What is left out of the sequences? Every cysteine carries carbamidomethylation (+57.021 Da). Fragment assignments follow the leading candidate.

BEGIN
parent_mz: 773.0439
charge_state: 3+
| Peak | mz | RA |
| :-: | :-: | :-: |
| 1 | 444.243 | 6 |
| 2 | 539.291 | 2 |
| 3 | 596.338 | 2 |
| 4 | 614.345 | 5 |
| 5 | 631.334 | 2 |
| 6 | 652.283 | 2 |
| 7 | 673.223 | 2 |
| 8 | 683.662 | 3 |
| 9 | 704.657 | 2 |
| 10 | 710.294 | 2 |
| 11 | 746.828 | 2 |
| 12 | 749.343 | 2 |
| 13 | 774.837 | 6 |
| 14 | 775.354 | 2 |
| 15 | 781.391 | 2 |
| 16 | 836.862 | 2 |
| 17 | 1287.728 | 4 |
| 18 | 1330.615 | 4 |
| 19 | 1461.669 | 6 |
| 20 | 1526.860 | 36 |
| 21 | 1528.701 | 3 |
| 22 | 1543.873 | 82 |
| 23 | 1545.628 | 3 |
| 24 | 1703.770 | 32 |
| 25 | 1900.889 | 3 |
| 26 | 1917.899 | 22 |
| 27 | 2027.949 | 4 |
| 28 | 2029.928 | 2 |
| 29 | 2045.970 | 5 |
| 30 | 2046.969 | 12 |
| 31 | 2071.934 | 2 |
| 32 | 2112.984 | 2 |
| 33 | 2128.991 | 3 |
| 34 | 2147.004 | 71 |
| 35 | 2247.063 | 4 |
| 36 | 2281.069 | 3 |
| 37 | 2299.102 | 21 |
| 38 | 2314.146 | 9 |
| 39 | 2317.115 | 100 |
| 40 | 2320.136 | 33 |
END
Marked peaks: 2317.115 is parent, 2147.004 is y19, 1703.770 is y16, 1917.899 is y17, 2046.969 is y18 13C, 444.243 is internal TQK[hydroxyisobutyryl], 1461.669 is y13, 2045.970 is y18, 614.345 is b5, 1330.615 is y12, 2027.949 is y18-H2O, 1900.889 is y17-NH3, 2128.991 is y19-H2O, 596.338 is b5-H2O, 2071.934 is b19
Possible identities:
1. AVTQK[hydroxyisobutyryl]GNAMVEEGHFAAEDVK, 40%
2. another sequence or form, 60%
Precursor neutral mass: 2316.110 Da

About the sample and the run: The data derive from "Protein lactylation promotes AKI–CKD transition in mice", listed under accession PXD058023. The sample was sourced from Mus musculus. Experimental condition: material: kidney. Proteolysis: trypsin. The mass spectrometer was timsTOF Pro. Processing: isotope clusters collapsed and converted to charge 1; other peaks left as measured.